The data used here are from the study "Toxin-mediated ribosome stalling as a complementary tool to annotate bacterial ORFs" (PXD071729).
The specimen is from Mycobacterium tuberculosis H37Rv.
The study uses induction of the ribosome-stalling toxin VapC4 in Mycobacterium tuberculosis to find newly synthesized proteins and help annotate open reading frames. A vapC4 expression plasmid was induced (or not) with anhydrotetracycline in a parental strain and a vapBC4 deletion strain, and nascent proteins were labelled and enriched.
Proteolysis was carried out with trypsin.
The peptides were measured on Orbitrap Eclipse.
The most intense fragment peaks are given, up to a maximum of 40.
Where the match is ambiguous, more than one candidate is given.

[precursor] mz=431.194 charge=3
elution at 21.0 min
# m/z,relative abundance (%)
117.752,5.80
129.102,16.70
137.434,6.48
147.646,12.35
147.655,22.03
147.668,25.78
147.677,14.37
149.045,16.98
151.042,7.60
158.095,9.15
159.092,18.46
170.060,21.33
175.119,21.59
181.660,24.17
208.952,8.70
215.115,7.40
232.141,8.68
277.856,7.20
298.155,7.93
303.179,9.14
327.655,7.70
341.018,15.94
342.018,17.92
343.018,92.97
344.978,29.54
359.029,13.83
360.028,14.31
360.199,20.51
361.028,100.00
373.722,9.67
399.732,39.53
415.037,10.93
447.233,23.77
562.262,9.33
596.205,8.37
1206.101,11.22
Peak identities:
158.095 b2++
159.092 Imm-W
175.119 y1
215.115 y2-NH3
232.141 y2
298.155 b2-NH3
303.179 y3
360.199 y4
447.233 y5
562.262 y6
Top hit: WKDGDQDSGAGR
Confidence in the match: confident, 99%
Alternatives: none found
Modifications: none | Calculated monoisotopic mass: 1290.5589 Da | Explained intensity: 19% | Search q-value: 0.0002 | From protein: DAPG hydrolase PhiG domain-containing protein (Rv1775, O33178) | Taxon: Mycobacterium tuberculosis | Precursor neutral mass: 1290.560 Da